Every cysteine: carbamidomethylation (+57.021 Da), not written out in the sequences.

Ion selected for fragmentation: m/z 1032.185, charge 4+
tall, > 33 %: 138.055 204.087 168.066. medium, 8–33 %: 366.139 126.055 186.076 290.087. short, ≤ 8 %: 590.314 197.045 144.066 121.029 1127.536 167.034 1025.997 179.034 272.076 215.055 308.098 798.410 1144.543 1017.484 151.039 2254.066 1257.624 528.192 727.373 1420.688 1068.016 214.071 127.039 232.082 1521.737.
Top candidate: SSLN[+2074.7094]QTYICSVAHPASSTK (0.90)
Monoisotopic mass: 4124.6884 Da
Backbone bonds with an ion: 7 of 18
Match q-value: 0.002
Protein match: Immunoglobulin heavy constant mu (IGHM, H9GZQ9)
Protein's organism: Equus caballus
Neutral mass: 4124.711 Da
Order not fixed by the main ion series: S1-Q5, C9-V11, P14-K19
Fragment assignments:
138.055,ox HexNAc fragment
144.066,ox HexNAc fragment
168.066,ox HexNAc-2H2O
186.076,ox HexNAc-H2O
204.087,ox HexNAc
290.087,ox NeuGc-H2O
308.098,ox NeuGc
366.139,ox HexHexNAc
528.192,ox Hex2HexNAc
590.314,y6+
727.373,y7+
798.410,y8+
1025.997,Y0++
1144.543,y11+
1257.624,y12+
1420.688,y13+
1521.737,y14+
2254.066,Y1+

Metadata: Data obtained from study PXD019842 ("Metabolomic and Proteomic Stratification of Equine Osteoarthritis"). Sample origin: Equus caballus. Sample conditions: material: synovial fluid; extract: native (no depletion). Digestion was done with trypsin. MS instrument: Q Exactive.